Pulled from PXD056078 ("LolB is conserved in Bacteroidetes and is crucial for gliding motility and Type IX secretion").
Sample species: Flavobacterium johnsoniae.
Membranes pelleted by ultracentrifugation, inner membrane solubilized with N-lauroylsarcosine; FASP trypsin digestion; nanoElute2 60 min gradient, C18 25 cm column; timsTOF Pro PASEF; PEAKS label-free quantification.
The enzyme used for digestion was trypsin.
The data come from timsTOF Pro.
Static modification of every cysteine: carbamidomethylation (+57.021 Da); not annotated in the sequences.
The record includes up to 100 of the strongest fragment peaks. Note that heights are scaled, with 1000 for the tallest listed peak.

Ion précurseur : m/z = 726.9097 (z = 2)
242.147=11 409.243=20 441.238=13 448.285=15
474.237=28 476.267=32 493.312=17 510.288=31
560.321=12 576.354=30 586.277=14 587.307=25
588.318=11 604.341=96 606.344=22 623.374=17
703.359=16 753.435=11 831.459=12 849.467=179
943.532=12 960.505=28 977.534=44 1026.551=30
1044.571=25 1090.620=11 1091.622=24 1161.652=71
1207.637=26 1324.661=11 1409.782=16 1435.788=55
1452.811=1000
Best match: KYALQPEITYVK - confident, 99%
Modifications: none
Formula: C69H109N15O19
Precursor error: +1.7 ppm
Intensity explained: 84%
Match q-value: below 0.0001
Source protein: Outer membrane insertion C-terminal signal (SAMN05444388_101865, A0A1M5HI02)
Protein's organism: Flavobacterium johnsoniae
Neutral mass: 1451.805 Da
Order not shown by the fragments: K1-Y2, P6-E7, V11-K12
Fragment ions: y3 = 409.243, y4 = 510.288, a5 = 576.354, b5 = 604.341, y5-NH3 = 606.344, y5 = 623.374, y7-H2O = 831.459, y7 = 849.467, b8 = 943.532, y8-NH3 = 960.505, y8 = 977.534, b9-H2O = 1026.551, b9 = 1044.571, y9 = 1090.620, y10 = 1161.652, b10 = 1207.637, prec = 1452.811